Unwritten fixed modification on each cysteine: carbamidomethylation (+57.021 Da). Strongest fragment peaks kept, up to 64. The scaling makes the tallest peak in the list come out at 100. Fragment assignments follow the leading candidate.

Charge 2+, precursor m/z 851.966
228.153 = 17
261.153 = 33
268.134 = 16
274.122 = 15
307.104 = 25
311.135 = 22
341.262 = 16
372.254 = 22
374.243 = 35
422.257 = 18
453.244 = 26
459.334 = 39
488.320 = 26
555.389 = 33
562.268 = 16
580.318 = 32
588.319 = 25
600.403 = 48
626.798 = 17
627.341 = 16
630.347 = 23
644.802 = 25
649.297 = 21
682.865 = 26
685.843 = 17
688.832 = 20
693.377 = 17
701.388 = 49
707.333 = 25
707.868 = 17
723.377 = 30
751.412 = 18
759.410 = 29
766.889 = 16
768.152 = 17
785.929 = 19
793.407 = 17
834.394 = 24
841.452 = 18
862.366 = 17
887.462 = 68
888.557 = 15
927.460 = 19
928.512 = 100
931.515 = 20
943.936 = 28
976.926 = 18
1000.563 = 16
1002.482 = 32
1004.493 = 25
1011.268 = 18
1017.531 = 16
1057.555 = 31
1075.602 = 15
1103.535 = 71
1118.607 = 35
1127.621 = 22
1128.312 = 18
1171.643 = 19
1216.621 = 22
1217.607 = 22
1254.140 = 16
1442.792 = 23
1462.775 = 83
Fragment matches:
m/z 630.347: y5
m/z 701.388: y6
m/z 887.462: y8
m/z 1002.482: y9
m/z 1103.535: y10
m/z 1216.621: y11
m/z 1442.792: y13
m/z 374.243: b3
m/z 600.403: b5
Top hit: FLILITDGEAQDIVR (very high)
PTMs: none
Molecular formula: C77H127N19O24
Calculated monoisotopic mass: 1701.9301 Da
Bond coverage: 8 of 14
Source protein: Collagen alpha-6(VI) chain (Col6a6, Q8C6K9)
Residues: 724-738
Taxon: Mus musculus
Observed mass: 1701.917 Da
Order not fixed by the main ion series: F1-L2, G8-E9, Q11-R15

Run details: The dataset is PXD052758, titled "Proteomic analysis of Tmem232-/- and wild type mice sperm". The sample comes from Mus musculus. Recorded for this sample: material: sperm from caudal epididymis; time: 8 weeks old; multiplexed genotypes: Tmem232 knockout and wild type. Proteins were digested with trypsin. Source instrument: timsTOF Pro. The software merged each recognised isotope cluster into one peak at charge 1.